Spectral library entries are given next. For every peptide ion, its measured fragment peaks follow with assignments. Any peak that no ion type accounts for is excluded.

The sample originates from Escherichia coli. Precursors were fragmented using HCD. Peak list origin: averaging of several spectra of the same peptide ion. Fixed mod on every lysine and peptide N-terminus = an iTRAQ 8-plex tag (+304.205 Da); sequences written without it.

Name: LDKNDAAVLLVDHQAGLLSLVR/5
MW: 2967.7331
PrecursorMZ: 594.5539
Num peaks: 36
101.072 133 immonium Q
110.073 736 immonium H
143.120 113 internal-AV-CO
171.114 106 internal-AV
175.121 409 y1
185.167 229 internal-VL-CO
199.182 197 internal-LL-CO
213.161 165 internal-VL
227.178 128 internal-LL
253.096 224 internal-DH
266.127 107 internal-HQ
274.190 152 y2
284.199 107 internal-AVL
305.212 380 whole tag
387.276 118 y3
418.298 367 b1
474.309 539 y4
483.318 293 b3²⁺
533.327 239 b2
540.342 128 b4²⁺
547.331 210 y10²⁺
587.395 255 y5
597.854 999 b5²⁺
633.373 627 b6²⁺
654.381 168 y12²⁺
654.889 240 y12²⁺+i
668.892 824 b7²⁺
710.924 265 y13²⁺
718.427 327 b8²⁺
757.101 137 b16³⁺
767.468 238 y14²⁺
777.412 115 internal-DKND
828.540 455 y8
956.601 333 y9
1093.658 132 y10
1208.689 143 y11
How sure: almost certain